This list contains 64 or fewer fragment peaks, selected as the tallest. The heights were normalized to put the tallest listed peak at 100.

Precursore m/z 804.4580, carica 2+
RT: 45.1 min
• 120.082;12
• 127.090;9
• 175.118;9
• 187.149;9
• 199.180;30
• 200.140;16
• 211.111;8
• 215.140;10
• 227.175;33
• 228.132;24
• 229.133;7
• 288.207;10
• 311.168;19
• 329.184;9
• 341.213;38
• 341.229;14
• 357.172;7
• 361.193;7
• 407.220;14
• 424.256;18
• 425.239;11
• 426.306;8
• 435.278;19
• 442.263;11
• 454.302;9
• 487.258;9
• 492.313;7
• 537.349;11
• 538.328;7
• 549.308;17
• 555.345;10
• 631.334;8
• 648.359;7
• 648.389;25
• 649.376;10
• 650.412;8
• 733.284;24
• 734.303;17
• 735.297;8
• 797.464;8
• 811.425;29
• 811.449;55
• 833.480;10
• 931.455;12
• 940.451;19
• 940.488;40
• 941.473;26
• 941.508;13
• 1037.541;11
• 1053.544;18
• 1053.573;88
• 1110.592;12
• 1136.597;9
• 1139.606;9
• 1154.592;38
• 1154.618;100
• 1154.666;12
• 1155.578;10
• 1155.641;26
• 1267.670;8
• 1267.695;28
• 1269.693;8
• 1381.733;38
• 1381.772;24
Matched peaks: 175.12 = y1, 288.21 = y2, 435.28 = y3, 549.31 = y4, 648.39 = y5, 811.45 = y6, 940.49 = y7, 1053.57 = y8, 1154.62 = y9, 1267.70 = y10, 1381.73 = y11, 227.18 = b2, 341.21 = b3, 454.30 = b4, 555.35 = b5, 797.46 = b7, 1136.60 = y9-H2O, 537.35 = b5-H2O, 538.33 = b5-NH3, 650.41 = b6-H2O, 1155.64 = b10-H2O, 199.18 = a2, 426.31 = a4, 200.14 = int LN-CO, 215.14 = int LT, 228.13 = int LN, 311.17 = int NLT-H2O, 329.18 = int NLT, 442.26 = int LNLT, 120.08 = immonium F
Putative IDs:
1) LLNLTLEYVNFLR: very high
Mass error: -4.2 ppm
Intensity explained: 62%
Bond coverage: 11 of 12
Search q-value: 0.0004
Source protein: Spectrin alpha chain (TcWFU_008185, A0ABR4QHQ2)
Stretches of unproven order: none

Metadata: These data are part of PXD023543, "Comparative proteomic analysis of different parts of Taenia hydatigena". Taxon: Taenia hydatigena. Cleaved with trypsin. Acquisition instrument: TripleTOF 5600.